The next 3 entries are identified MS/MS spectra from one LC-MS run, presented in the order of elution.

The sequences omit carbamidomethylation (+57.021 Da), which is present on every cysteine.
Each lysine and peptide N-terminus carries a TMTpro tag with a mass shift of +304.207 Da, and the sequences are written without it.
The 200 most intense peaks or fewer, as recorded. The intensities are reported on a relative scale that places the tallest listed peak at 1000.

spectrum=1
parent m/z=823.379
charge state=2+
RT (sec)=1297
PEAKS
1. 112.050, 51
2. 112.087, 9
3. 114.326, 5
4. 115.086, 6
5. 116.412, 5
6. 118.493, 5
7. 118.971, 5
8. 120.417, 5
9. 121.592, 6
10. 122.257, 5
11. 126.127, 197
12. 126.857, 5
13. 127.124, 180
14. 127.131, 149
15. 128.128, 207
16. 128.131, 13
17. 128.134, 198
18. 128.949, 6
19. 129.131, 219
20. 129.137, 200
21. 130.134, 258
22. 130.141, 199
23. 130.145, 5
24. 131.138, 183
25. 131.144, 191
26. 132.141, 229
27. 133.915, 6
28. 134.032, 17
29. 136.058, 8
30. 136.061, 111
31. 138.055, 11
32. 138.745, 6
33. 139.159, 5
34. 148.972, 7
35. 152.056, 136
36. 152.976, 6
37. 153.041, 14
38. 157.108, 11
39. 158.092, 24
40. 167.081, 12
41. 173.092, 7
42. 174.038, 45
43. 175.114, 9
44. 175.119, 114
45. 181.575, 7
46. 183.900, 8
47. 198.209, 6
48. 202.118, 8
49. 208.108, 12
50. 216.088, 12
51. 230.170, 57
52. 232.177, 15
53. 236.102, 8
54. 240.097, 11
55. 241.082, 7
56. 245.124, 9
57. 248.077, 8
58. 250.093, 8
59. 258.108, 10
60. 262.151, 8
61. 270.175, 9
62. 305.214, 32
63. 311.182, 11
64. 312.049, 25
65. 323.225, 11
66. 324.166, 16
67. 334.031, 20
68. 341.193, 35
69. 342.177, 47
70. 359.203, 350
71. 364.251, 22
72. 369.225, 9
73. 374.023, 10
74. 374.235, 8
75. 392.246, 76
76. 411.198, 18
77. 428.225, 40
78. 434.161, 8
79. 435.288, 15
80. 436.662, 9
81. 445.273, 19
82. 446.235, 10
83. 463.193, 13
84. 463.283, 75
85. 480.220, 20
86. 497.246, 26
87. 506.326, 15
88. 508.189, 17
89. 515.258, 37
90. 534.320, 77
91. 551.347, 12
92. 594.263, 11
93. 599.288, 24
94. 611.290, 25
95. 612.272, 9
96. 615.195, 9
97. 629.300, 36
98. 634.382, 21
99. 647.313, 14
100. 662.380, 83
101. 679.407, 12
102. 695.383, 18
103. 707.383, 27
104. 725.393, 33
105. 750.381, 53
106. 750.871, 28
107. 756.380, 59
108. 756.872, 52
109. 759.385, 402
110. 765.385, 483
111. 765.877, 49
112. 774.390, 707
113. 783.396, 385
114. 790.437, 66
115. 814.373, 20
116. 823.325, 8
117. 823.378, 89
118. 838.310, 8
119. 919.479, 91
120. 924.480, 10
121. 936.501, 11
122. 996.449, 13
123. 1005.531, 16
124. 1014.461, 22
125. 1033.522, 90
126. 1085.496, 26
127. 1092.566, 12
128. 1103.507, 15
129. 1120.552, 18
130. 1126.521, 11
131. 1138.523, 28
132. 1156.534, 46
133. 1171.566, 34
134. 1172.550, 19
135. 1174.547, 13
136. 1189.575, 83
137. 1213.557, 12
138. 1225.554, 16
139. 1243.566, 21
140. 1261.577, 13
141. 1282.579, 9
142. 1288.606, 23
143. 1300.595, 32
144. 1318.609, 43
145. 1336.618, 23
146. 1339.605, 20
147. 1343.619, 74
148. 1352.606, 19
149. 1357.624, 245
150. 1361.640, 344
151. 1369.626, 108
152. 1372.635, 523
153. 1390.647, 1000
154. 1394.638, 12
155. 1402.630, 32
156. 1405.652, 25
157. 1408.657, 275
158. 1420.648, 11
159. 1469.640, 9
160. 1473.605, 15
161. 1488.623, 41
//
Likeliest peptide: SAAQQENSS[Phospho]PSR
Match probability: 0.99
Chemical formula: C56[13C]7H106N19[15N]2O28P
Matched intensity: 46%
Source protein: CDKN2A-interacting protein (Cdkn2aip, Q8BI72)
Residues: 161-172
Taxon: Mus musculus
Measured neutral mass: 1644.743 Da
Matched peaks:
- prec-98^2, 774.39
- y3, 359.20
- reporter, 130.13
- reporter, 132.14
- reporter, 129.13
- reporter, 128.13
- reporter, 129.14
- reporter, 130.14
- reporter, 128.13
- reporter, 126.13
- reporter, 131.14
- reporter, 131.14
- reporter, 127.12
- reporter, 127.13
- y1, 175.12
- b6, 919.48
- b7, 1033.52
- prec^2, 823.38
- b9-98, 1189.58
- b4, 662.38
- b3, 534.32
- b1, 392.25
- b2, 463.28
- b5, 790.44
- y3-17, 342.18
- y11-98, 1156.53
- y4-98, 428.23
- y5-98, 515.26
- y6-98, 629.30
- y3-18, 341.19
- tag ion, 305.21
- y10-98, 1085.50
- y1-17, 158.09
- y9-98, 1014.46
- a1, 364.25
- a4, 634.38
- prec-18^2, 814.37
- b2-18, 445.27
- b8, 1120.55
- y4-18, 508.19
- a7, 1005.53
- a3, 506.33
- a2, 435.29
- reporter, 128.13
- a8, 1092.57
- y1-18, 157.11
- immonium R-17, 112.09
- y2-17, 245.12
- y7-18, 838.31
- y2, 262.15
- reporter, 130.15

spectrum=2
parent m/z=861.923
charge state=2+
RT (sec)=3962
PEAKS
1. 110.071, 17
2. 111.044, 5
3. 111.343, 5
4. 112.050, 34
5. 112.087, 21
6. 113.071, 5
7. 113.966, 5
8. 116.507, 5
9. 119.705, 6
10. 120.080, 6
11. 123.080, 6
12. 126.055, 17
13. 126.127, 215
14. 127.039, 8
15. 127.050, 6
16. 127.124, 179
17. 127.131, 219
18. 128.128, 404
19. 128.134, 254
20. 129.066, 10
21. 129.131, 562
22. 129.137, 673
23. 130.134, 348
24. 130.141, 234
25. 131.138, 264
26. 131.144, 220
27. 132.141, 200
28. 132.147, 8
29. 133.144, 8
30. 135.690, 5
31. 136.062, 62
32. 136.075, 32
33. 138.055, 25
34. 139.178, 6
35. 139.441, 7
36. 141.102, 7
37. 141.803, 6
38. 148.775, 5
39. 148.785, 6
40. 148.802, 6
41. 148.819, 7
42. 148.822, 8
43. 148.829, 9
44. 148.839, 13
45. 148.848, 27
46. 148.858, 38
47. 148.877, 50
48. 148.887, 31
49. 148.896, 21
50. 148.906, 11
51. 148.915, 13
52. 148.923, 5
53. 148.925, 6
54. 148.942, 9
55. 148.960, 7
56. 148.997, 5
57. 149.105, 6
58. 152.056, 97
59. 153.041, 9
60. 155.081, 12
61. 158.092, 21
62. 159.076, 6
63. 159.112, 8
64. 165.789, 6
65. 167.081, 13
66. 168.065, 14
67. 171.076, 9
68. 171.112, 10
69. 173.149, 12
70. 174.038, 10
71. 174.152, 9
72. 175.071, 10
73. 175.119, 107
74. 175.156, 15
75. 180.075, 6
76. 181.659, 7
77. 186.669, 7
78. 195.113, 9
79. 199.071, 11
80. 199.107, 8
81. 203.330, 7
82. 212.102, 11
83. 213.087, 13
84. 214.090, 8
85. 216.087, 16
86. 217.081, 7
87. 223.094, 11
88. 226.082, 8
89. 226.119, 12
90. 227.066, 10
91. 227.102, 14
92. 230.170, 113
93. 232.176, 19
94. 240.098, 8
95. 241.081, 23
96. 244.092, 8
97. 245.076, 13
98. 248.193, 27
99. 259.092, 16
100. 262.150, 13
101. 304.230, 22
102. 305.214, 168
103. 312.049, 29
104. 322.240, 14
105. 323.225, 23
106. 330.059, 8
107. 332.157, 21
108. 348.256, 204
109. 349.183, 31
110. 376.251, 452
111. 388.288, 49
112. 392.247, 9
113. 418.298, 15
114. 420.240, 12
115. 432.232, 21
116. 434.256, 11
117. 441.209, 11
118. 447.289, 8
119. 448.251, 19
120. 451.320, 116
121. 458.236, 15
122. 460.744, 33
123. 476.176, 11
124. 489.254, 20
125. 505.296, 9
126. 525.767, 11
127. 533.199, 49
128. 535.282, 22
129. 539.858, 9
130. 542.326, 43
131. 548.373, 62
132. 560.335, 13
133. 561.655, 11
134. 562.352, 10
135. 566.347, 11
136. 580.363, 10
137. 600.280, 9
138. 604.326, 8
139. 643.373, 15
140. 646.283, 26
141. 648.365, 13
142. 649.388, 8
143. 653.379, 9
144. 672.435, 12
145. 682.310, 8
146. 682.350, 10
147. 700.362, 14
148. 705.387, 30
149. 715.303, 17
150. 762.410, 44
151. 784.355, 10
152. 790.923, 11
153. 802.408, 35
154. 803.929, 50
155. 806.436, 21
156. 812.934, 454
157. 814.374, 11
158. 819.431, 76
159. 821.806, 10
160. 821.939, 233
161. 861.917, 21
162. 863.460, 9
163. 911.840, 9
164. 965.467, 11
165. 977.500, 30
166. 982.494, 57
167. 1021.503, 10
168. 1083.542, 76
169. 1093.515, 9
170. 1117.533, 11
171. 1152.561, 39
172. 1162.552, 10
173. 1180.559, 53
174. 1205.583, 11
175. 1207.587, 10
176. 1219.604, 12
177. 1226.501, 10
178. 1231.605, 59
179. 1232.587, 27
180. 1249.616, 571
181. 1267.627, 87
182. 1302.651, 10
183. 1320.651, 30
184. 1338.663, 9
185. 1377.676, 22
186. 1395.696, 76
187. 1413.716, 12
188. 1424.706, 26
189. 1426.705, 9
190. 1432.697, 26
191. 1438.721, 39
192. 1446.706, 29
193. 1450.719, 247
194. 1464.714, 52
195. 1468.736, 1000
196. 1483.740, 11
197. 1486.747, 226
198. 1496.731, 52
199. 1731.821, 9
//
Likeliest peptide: APS[Phospho]TYGGGLSVSSR
Match probability: 0.90
Other candidates: APST[Phospho]YGGGLSVSSR (confidence 0.05)
Chemical formula: C64[13C]7H117N18[15N]2O27P
Matched intensity: 59%
Source protein: Keratin, type I cytoskeletal 16 (KRT16, P08779)
Residues: 42-55
Taxon: Homo sapiens
Measured neutral mass: 1721.831 Da
Matched peaks for the leading candidate:
- reporter, 129.14
- y13-98, 1249.62
- reporter, 129.13
- prec-98^2, 812.93
- b1, 376.25
- reporter, 128.13
- reporter, 130.13
- reporter, 131.14
- reporter, 128.13
- reporter, 130.14
- reporter, 131.14
- reporter, 127.13
- reporter, 126.13
- a1, 348.26
- reporter, 132.14
- reporter, 127.12
- tag ion, 305.21
- y1, 175.12
- y11, 1083.54
- y9, 819.43
- y10, 982.49
- y8, 762.41
- b3-98, 542.33
- y12-98, 1152.56
- y9-17, 802.41
- immonium Y, 136.08
- y3, 349.18
- y7, 705.39
- b8-98, 977.50
- y5, 535.28
- y3-17, 332.16
- y1-17, 158.09
- b5-98, 806.44
- prec^2, 861.92
- immonium R-17, 112.09
- y4, 448.25
- b4-98, 643.37
- y2, 262.15
- y6, 648.37
- y10-17, 965.47
- reporter, 132.15
- reporter, 133.14

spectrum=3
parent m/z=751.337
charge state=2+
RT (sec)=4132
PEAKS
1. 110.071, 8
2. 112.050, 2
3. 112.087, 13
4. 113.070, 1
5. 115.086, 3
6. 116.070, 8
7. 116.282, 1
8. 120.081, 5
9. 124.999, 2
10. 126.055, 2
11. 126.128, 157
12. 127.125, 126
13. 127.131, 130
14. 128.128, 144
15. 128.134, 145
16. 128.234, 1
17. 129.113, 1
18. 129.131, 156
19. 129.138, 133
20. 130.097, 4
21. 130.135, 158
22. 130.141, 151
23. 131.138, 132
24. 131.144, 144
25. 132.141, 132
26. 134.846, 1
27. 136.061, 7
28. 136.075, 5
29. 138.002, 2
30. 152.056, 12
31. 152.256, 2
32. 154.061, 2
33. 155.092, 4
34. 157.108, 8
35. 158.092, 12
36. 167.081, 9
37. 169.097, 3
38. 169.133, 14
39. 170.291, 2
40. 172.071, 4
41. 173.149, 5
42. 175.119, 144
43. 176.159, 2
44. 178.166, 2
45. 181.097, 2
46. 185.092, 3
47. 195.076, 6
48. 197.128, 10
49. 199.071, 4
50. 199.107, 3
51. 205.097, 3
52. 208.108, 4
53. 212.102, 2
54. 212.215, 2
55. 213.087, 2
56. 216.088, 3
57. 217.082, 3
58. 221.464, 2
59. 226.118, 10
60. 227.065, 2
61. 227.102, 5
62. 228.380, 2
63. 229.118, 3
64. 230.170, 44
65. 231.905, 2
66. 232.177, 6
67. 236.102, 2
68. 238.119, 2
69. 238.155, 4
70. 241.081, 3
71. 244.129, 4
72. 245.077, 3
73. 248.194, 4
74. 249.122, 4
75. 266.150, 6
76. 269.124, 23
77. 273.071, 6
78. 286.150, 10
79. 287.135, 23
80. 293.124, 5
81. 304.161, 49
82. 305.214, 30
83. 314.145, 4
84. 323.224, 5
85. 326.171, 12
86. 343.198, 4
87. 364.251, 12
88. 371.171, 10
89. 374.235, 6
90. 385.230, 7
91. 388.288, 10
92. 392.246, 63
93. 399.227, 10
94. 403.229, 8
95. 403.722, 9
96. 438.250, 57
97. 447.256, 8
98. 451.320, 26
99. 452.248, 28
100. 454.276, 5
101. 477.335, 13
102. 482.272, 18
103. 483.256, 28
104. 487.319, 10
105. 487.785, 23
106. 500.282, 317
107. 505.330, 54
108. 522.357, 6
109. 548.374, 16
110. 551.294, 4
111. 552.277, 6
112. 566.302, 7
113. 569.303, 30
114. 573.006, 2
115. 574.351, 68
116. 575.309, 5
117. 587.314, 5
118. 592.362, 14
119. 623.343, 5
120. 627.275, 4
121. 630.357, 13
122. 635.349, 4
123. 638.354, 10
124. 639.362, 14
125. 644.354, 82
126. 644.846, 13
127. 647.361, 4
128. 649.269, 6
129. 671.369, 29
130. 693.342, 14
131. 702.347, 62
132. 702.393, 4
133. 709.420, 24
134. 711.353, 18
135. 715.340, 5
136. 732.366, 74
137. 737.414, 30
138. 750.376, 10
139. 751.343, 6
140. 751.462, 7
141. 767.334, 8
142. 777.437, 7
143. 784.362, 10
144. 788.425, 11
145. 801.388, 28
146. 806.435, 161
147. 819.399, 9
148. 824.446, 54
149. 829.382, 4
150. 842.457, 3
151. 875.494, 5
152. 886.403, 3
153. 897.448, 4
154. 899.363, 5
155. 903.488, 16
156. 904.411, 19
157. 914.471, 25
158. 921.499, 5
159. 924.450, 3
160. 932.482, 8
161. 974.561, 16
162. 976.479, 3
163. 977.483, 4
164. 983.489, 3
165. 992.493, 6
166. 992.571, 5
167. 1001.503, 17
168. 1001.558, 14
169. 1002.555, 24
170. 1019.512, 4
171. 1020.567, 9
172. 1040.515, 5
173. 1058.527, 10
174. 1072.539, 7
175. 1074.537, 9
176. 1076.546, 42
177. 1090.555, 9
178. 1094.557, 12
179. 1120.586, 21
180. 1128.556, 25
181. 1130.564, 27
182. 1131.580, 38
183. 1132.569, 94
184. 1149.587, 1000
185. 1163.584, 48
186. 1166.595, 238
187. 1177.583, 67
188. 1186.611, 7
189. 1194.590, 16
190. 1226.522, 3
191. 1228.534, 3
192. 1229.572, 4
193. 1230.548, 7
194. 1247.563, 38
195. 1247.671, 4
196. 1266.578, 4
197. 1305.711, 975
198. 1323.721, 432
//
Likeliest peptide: SLS[Phospho]YS[Phospho]PVER
Match probability: 0.99
Chemical formula: C53[13C]7H99N13[15N]2O25P2
Matched intensity: 39%
Source protein: Serine/arginine repetitive matrix protein 2 (Srrm2, Q8BTI8)
Residues: 2644-2652
Taxon: Mus musculus
Measured neutral mass: 1500.659 Da
Matched peaks:
- y4, 500.28
- reporter, 130.14
- reporter, 126.13
- reporter, 129.13
- reporter, 130.14
- reporter, 128.13
- reporter, 128.13
- reporter, 131.14
- y1, 175.12
- reporter, 129.14
- reporter, 131.14
- reporter, 132.14
- reporter, 127.13
- reporter, 127.13
- y6-98, 732.37
- b3-98, 574.35
- b1, 392.25
- prec-98^2, 702.35
- b2, 505.33
- y2, 304.16
- b4-98, 737.41
- tag ion, 305.21
- y5-98, 569.30
- y4-17, 483.26
- y2-17, 287.14
- b5-98, 904.41
- y4-18, 482.27
- a2, 477.34
- immonium R-17, 112.09
- internal PVE, 326.17
- y1-17, 158.09
- a1, 364.25
- b2-18, 487.32
- y2-18, 286.15
- y1-18, 157.11
- y3, 403.23
- y5-18, 649.27
- immonium Y, 136.08
- y7-98, 899.36
- b8-98, 1229.57
- immonium R, 129.11

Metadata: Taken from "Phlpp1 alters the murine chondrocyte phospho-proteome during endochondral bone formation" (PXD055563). Sample: Mus musculus. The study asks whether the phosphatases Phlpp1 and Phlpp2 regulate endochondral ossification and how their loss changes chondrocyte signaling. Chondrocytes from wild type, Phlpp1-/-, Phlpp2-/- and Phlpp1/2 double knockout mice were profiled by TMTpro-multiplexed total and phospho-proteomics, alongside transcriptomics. Experimental condition: material: chondrocytes; extract: phosphopeptide enriched (Fe-NTA); fraction: 07. Proteolysis was carried out with trypsin. MS instrument: Orbitrap Fusion Lumos.